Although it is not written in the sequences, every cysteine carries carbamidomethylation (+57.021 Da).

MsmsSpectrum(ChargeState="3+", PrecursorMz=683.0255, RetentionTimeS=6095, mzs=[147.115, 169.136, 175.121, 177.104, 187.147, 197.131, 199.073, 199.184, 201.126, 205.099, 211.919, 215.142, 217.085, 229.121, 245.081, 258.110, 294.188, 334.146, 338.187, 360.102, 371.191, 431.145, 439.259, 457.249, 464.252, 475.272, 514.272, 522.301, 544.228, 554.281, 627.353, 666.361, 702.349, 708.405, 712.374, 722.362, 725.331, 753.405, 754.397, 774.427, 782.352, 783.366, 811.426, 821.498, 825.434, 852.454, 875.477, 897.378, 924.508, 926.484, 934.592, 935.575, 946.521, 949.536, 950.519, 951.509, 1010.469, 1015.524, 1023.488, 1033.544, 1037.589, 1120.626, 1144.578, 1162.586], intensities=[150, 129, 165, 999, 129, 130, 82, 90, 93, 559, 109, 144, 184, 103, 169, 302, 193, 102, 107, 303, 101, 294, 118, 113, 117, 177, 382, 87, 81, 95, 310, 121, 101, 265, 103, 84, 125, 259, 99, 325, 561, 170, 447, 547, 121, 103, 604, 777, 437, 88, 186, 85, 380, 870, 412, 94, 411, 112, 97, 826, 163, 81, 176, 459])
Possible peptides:
#1 VPLLDTGDIIIDGGNSEYR	0.99
Modifications: none | Theoretical neutral mass: 2046.0269 Da | Matched intensity: 23% | Bond coverage: 9 of 18 | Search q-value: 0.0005 | Protein match: 6-phosphogluconate dehydrogenase, decarboxylating (PGD, P52209) | Protein's organism: Homo sapiens | Precursor neutral mass: 2046.055 Da | Peptide ends: one end was not made by the enzyme
Peak labels: {"y1": 175.121, "y2": 338.187, "y6": 725.331, "y7": 782.352, "y8": 897.378, "y9": 1010.469, "b2": 197.131, "b8": 811.426, "b9": 924.508, "b10": 1037.589, "a2": 169.136, "int(PLLD)": 439.259}

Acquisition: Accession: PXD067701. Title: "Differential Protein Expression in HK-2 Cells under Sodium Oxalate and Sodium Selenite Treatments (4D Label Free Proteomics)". Taxon: Homo sapiens. The sample: strain: HK-2; material: cells. The protease here was trypsin. Which instrument and fragmentation? Q Exactive and HCD.